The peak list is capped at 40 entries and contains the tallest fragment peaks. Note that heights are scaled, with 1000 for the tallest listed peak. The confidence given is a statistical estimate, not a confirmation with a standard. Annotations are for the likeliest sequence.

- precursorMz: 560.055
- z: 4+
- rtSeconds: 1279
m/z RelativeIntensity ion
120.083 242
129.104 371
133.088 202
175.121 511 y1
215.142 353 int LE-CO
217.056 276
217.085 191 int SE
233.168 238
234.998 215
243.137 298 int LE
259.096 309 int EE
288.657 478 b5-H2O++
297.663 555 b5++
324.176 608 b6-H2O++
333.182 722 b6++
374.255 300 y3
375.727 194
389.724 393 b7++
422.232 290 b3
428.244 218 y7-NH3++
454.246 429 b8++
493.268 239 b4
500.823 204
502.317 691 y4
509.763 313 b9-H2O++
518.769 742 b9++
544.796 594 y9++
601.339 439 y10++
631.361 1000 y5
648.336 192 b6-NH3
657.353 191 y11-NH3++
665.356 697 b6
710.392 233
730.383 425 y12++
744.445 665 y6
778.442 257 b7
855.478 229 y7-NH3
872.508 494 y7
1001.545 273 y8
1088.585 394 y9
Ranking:
1. QRHATALEELSEQLEQAKR [fairly high]
Elemental formula: C93H157N31O33
Theoretical neutral mass: 2236.1560 Da
Cleavages seen: 15 of 18
Source protein: Myosin-10 (Myh10, Q61879)
Protein positions: 1199-1217
Taxon: Mus musculus

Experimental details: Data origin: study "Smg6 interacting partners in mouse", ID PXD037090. Source organism: Mus musculus. Digestion of the proteins employed trypsin. Data were collected with HCD fragmentation on LTQ Orbitrap Elite.